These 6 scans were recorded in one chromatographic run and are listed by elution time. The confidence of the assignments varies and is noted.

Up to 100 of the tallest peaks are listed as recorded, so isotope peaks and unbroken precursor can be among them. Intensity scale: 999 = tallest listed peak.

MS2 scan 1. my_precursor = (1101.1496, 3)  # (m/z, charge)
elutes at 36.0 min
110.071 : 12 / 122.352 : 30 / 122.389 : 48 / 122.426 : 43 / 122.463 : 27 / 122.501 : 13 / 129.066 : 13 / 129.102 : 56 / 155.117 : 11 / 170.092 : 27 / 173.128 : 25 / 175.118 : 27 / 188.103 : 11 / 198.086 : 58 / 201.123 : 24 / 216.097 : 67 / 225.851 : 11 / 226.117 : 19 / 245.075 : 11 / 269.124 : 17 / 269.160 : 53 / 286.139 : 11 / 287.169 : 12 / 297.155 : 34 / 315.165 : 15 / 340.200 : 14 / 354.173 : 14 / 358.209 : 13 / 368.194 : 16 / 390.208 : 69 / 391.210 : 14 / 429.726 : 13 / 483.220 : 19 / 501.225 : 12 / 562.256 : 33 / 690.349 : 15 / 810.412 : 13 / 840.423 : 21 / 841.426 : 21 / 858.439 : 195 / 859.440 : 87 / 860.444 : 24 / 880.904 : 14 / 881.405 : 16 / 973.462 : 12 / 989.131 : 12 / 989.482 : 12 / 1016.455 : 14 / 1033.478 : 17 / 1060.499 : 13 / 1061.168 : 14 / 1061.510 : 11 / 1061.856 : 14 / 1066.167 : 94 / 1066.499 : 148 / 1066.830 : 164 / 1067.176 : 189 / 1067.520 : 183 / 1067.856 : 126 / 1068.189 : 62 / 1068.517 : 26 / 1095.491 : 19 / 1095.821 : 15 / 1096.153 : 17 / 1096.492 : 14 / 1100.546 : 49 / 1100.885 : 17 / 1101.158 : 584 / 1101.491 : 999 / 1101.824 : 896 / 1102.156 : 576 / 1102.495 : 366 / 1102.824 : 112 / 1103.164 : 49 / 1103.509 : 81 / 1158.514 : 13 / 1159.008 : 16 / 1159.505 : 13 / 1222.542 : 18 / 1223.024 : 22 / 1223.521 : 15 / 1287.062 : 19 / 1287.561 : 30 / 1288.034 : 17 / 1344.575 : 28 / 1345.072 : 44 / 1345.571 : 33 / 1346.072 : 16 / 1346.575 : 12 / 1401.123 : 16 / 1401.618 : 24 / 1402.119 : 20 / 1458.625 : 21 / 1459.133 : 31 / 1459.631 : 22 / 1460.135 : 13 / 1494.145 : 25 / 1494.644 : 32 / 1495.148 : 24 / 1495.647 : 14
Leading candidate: GGTVADLDEQD(-h2o)EETVTAGGKEDEDPAKGDQSR (40%); or GGTVADLDEQDE(-h2o)ETVTAGGKEDEDPAKGDQSR (20%); or GGTVADLDEQDEE(-h2o)TVTAGGKEDEDPAKGDQSR (20%); or GGTVADLDEQDEET(-h2o)VTAGGKEDEDPAKGDQSR (10%)
Interpreted peaks (best match): 129.066 int(AG), 173.128 int(TV-28), 175.118 y1, 188.103 a3, 198.086 b3-18, 201.123 int(TV), 216.097 b3, 245.075 int(DE), 286.139 int(VAD), 287.169 a4, 297.155 b4-18, 315.165 b4, 368.194 b5-18, 390.208 y3, 391.210 y3 13C, 429.726 y8^2, 483.220 b6-18, 501.225 b6, 562.256 y5, 690.349 y6, 840.423 y8-18, 841.426 y8-18 13C, 858.439 y8, 859.440 y8 13C, 860.444 y8 13C2, 880.904 y17^2, 881.405 y17^2 13C, 973.462 y9, 1101.158 prec^3, 1101.491 prec^3 13C, 1101.824 prec^3 13C2, 1102.156 prec^3 13C3, 1158.514 y22^2, 1159.008 y22^2 13C, 1159.505 y22^2 13C2, 1222.542 y23^2, 1287.062 y24^2, 1287.561 y24^2 13C, 1344.575 y25^2, 1345.072 y25^2 13C, 1345.571 y25^2 13C2, 1346.072 y25^2 13C3, 1401.123 y26^2, 1401.618 y26^2 13C, 1402.119 y26^2 13C2, 1458.625 y27^2, 1459.133 y27^2 13C, 1459.631 y27^2 13C2, 1460.135 y27^2 13C3, 1494.145 y28^2, 1494.644 y28^2 13C, 1495.148 y28^2 13C2, 1495.647 y28^2 13C3

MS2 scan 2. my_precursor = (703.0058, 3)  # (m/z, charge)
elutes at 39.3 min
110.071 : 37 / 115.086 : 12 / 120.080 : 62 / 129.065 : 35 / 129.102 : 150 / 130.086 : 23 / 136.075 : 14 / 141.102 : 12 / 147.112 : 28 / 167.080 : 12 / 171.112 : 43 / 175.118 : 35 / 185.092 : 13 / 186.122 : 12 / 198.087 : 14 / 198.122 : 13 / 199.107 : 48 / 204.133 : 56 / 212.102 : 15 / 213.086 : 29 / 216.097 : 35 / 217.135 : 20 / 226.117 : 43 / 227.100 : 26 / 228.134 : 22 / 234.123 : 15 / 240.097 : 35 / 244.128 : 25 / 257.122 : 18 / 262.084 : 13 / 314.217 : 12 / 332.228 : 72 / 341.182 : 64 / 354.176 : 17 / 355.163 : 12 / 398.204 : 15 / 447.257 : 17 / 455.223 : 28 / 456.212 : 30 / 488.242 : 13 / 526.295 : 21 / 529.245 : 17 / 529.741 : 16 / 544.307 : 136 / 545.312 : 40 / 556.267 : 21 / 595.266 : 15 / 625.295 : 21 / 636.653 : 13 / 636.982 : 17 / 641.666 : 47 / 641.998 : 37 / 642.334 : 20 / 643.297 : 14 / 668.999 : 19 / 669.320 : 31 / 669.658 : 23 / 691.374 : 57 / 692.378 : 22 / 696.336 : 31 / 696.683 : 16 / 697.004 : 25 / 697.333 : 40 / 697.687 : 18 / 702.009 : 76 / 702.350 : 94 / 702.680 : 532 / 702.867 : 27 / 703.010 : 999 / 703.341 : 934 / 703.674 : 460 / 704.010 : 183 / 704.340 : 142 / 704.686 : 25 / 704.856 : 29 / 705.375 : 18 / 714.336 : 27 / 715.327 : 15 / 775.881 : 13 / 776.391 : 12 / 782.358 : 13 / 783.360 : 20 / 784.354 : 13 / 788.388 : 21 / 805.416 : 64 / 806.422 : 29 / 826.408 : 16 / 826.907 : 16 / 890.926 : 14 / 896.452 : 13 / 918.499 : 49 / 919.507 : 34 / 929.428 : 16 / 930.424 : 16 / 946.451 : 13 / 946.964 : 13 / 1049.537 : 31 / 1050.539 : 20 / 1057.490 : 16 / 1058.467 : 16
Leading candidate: TPQQTSASQQ(deam)MLNFPDKGK (60%); or TPQQTSASQ(deam)QMLNFPDKGK (30%)
Interpreted peaks (best match): 120.080 Imm-F, 129.102 y1-18, 130.086 y1-17, 147.112 y1, 171.112 a2, 185.092 int(PD-28), 186.122 y2-18, 198.087 int(SQ-18), 198.122 int(PQ-28), 199.107 b2, 204.133 y2, 213.086 int(PD), 216.097 int(SQ), 226.117 int(PQ), 228.134 int(LN), 244.128 int(DK), 257.122 int(QQ), 314.217 y3-18, 332.228 y3, 341.182 int(PDK), 354.176 int(PQQ), 398.204 int(PDKG), 447.257 y4, 455.223 b4, 526.295 y5-18, 544.307 y5, 545.312 y5 13C, 556.267 b5, 625.295 b6-18, 643.297 b6, 669.320 y18^3, 669.658 y18^3 13C, 691.374 y6, 692.378 y6 13C, 697.004 prec-18^3, 697.333 y12^2, 703.010 prec^3, 703.341 prec^3 13C, 703.674 prec^3 13C2, 704.010 prec^3 13C3, 714.336 b7, 783.360 b8-18, 788.388 y7-17, 805.416 y7, 806.422 y7 13C, 890.926 y16^2, 918.499 y8, 919.507 y8 13C, 929.428 b9, 930.424 b9 13C, 1049.537 y9, 1050.539 y9 13C, 1058.467 b10

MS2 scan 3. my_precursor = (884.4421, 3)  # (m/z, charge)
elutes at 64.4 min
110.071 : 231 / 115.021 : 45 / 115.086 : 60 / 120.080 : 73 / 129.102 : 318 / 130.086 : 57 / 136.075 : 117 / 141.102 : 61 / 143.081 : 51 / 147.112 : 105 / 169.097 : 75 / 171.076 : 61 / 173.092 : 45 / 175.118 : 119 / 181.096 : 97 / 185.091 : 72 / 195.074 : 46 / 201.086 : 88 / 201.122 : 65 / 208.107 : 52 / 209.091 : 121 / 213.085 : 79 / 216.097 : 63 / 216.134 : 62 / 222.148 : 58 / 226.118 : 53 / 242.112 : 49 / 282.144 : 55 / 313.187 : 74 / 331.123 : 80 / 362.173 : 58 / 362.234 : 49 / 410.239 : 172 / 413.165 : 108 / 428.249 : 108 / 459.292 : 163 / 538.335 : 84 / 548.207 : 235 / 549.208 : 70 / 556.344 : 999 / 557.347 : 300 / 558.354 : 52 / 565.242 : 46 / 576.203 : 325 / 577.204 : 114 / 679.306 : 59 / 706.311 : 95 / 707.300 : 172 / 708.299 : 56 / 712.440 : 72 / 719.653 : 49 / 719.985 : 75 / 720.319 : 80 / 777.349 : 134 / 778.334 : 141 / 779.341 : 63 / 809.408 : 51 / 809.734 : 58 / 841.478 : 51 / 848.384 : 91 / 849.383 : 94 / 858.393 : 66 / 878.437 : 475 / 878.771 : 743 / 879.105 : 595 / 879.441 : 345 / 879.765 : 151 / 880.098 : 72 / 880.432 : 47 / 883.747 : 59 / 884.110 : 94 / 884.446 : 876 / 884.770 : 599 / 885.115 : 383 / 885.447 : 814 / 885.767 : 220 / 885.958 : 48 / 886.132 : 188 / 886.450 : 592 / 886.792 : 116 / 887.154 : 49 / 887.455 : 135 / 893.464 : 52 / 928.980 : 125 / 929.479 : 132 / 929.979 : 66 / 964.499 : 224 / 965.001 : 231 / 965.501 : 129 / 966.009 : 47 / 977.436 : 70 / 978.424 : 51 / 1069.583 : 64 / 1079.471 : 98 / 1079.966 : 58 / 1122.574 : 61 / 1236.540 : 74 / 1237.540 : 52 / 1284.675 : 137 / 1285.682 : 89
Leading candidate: QPSGD(-h2o)SGLAAETSAISQDLEGVPPSKK (40%); or QPSGDS(-h2o)GLAAETSAISQDLEGVPPSKK (25%); or QPS(-h2o)GDSGLAAETSAISQDLEGVPPSKK (25%)
Interpreted peaks (best match): 115.086 int(AA-28), 129.102 y1-18, 130.086 y1-17, 143.081 int(AA), 147.112 y1, 173.092 int(AE-28), 185.091 int(PS), 201.086 int(AE), 201.122 int(IS), 208.107 b2-18, 209.091 b2-17, 216.097 int(SQ), 216.134 int(SK), 226.118 b2, 242.112 int(PSG), 282.144 int(PPS), 313.187 int(PSK), 331.123 int(SQD), 362.234 y3, 410.239 int(PPSK), 459.292 y4, 538.335 y5-18, 556.344 y5, 557.347 y5 13C, 558.354 y5 13C2, 706.311 b8-18, 707.300 b8-17, 708.299 b8-17 13C, 712.440 y7, 777.349 b9-18, 778.334 b9-17, 779.341 b9-17 13C, 809.408 y25^3, 841.478 y8, 848.384 b10-18, 849.383 b10-18 13C, 878.437 prec-18^3, 878.771 prec-18^3 13C, 879.105 prec-18^3 13C2, 879.441 prec-18^3 13C3, 884.446 prec^3, 893.464 y17^2, 928.980 y18^2, 929.479 y18^2 13C, 929.979 y18^2 13C2, 964.499 y19^2, 965.001 y19^2 13C, 965.501 y19^2 13C2, 966.009 y19^2 13C3, 977.436 b11-18, 978.424 b11-17, 1069.583 y10, 1079.471 b12-17, 1236.540 b14-18, 1237.540 b14-18 13C, 1284.675 y12, 1285.682 y12 13C

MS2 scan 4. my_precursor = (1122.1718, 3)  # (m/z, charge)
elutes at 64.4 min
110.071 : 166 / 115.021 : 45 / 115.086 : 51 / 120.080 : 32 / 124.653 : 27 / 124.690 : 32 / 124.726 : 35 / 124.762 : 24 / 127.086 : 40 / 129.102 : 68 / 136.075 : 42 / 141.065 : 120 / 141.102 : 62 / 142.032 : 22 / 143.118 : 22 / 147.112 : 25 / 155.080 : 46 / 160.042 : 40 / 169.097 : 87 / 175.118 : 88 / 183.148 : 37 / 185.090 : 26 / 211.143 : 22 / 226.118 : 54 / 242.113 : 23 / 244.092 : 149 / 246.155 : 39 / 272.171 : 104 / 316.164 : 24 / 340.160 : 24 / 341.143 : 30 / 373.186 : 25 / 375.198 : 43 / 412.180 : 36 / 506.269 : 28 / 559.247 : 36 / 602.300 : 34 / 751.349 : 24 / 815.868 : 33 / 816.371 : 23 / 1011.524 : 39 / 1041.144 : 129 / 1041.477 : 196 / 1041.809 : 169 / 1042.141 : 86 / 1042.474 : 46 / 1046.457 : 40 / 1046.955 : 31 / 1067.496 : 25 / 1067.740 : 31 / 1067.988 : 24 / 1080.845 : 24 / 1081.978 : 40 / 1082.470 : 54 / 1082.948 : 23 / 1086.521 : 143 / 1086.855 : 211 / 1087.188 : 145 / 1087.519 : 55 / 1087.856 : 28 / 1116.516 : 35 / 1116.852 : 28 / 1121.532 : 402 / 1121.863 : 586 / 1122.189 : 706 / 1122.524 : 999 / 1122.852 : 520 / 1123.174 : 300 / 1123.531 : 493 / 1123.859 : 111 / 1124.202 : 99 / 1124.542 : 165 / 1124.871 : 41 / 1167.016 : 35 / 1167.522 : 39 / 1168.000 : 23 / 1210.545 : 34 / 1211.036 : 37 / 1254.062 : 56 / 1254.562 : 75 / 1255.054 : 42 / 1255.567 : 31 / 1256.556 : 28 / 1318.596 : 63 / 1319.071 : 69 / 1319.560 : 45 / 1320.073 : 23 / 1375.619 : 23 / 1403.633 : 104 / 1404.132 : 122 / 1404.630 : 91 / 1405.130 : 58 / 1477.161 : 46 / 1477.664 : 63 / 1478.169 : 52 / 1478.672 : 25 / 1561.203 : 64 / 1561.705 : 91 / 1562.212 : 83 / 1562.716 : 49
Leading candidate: (cam)-ADPAFGLESSGIAGTTSDEPERIEESGNDEAR (70%)
Interpreted peaks: 120.080 Imm-F, 175.118 y1, 244.092 b2, 246.155 y2, 316.164 int(PAF), 341.143 b3, 373.186 int(PAFG), 375.198 y3, 412.180 b4, 559.247 b5, 751.349 y13^2, 815.868 y14^2, 816.371 y14^2 13C, 1041.144 y30^3, 1041.477 y30^3 13C, 1041.809 y30^3 13C2, 1042.141 y30^3 13C3, 1046.457 y19^2, 1046.955 y19^2 13C, 1081.978 y20^2, 1082.470 y20^2 13C, 1167.016 y22^2, 1167.522 y22^2 13C, 1210.545 y23^2, 1211.036 y23^2 13C, 1254.062 y24^2, 1254.562 y24^2 13C, 1255.054 y24^2 13C2, 1255.567 y24^2 13C3, 1318.596 y25^2, 1403.633 y27^2, 1404.132 y27^2 13C, 1404.630 y27^2 13C2, 1405.130 y27^2 13C3, 1477.161 y28^2, 1477.664 y28^2 13C, 1478.169 y28^2 13C2, 1478.672 y28^2 13C3, 1561.203 y30^2, 1561.705 y30^2 13C, 1562.212 y30^2 13C2, 1562.716 y30^2 13C3

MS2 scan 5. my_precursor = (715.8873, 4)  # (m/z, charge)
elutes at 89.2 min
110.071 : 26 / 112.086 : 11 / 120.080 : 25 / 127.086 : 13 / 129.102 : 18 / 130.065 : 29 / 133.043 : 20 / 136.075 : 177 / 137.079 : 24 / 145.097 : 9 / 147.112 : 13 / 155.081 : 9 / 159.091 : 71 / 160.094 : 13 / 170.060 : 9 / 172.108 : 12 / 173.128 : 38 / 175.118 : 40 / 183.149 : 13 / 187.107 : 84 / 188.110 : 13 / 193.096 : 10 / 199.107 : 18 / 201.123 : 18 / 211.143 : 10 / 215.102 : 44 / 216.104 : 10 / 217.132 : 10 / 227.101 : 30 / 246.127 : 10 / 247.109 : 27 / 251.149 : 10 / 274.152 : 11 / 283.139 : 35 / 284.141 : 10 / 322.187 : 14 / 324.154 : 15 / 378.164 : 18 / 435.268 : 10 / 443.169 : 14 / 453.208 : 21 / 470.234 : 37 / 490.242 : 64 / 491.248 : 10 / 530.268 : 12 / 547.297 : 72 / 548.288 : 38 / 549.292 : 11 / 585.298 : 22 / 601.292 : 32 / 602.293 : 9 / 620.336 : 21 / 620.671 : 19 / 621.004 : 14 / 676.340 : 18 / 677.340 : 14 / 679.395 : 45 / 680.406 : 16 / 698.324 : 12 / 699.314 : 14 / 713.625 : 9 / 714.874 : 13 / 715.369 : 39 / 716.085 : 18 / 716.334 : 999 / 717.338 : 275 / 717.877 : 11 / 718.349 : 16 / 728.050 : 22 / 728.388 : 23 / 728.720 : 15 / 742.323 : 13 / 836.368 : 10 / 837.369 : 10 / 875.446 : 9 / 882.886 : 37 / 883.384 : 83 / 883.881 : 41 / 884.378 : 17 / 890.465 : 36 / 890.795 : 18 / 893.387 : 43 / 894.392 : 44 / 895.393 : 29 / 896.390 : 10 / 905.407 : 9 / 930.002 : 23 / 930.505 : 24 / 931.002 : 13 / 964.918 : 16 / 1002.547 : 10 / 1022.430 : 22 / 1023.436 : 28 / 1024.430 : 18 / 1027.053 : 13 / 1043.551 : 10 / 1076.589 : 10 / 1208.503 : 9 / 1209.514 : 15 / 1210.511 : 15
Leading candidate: LHALLMPPEPIIINH(cam)VISVDPNDQK (25%); or LHALLMPPEPIIINHVISVD(cam)PNDQK (5%)
Interpreted peaks (best match): 110.071 Imm-H, 129.102 y1-18, 147.112 y1, 251.149 b2, 322.187 b3, 435.268 b4, 601.292 y5, 602.293 y5 13C, 620.336 y16^3, 620.671 y16^3 13C, 621.004 y16^3 13C2, 679.395 b6, 728.050 y19^3, 728.388 y19^3 13C, 728.720 y19^3 13C2, 930.002 y16^2, 930.505 y16^2 13C, 931.002 y16^2 13C2, 1002.547 b9

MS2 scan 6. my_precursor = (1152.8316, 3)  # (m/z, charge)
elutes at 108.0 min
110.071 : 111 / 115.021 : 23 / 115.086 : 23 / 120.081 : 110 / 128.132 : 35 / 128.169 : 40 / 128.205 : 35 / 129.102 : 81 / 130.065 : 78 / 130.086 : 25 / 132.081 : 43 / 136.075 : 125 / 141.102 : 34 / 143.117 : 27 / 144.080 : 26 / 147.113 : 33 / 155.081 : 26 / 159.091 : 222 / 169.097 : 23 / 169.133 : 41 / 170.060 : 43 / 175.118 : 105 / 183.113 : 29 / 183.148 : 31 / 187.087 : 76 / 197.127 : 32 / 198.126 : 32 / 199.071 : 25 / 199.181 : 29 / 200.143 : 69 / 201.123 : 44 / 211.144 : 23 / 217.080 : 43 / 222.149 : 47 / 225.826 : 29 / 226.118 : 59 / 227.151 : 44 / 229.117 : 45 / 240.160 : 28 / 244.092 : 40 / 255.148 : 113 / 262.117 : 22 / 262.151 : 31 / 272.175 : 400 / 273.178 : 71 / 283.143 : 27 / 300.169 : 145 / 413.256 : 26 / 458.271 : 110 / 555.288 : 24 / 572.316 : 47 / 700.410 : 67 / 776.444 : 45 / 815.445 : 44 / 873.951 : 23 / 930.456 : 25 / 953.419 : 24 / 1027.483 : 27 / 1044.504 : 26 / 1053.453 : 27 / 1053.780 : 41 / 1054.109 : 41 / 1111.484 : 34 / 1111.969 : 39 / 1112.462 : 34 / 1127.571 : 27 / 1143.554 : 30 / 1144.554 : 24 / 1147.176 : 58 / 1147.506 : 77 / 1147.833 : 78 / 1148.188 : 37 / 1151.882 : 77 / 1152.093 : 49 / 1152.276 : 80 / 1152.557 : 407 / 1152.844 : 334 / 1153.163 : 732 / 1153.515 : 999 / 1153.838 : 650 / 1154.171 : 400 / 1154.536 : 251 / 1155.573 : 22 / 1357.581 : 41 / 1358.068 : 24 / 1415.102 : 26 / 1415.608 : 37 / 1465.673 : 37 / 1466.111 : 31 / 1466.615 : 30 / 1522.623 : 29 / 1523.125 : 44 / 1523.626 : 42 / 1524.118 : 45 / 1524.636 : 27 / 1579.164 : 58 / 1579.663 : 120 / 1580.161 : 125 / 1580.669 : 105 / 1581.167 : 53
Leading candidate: WILDTDTFNEWMNEED(-h2o)YEVNDDKNPVSR (30%); or WILDTDTFNEWMNE(-h2o)EDYEVNDDKNPVSR (15%); or WILDTDTFNEWMNEE(-h2o)DYEVNDDKNPVSR (15%); or WILDTDT(-h2o)FNEWMNEEDYEVNDDKNPVSR (10%)
Interpreted peaks (best match): 120.081 Imm-F, 136.075 Imm-Y, 159.091 Imm-W, 169.133 int(PV-28), 175.118 y1, 197.127 int(PV), 199.071 int(DT-18), 201.123 int(LD-28), 217.080 int(DT), 229.117 int(LD), 244.092 int(NE), 262.117 int(FN), 262.151 y2, 272.175 a2, 273.178 a2 13C, 300.169 b2, 413.256 b3, 458.271 y4, 555.288 y5-17, 572.316 y5, 700.410 y6, 815.445 y7, 930.456 y8, 1027.483 y9-17, 1044.504 y9, 1111.484 y18^2, 1147.176 prec-17^3, 1147.506 prec-17^3 13C, 1147.833 prec-17^3 13C2, 1522.623 y25^2, 1523.125 y25^2 13C, 1523.626 y25^2 13C2, 1524.118 y25^2 13C3, 1579.164 y26^2, 1579.663 y26^2 13C, 1580.161 y26^2 13C2, 1580.669 y26^2 13C3

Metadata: The sample material stems from Homo sapiens. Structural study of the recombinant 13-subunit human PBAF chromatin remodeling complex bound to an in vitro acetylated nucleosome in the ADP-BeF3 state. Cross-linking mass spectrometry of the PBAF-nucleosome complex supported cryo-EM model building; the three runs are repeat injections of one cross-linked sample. Sample conditions: strain: Expi293F; material: purified recombinant PBAF complex bound to acetylated nucleosome; treatment: DSS cross-linking with ADP-BeF3. Digested with trypsin. The instrument in this experiment was Q Exactive; ions were fragmented by HCD.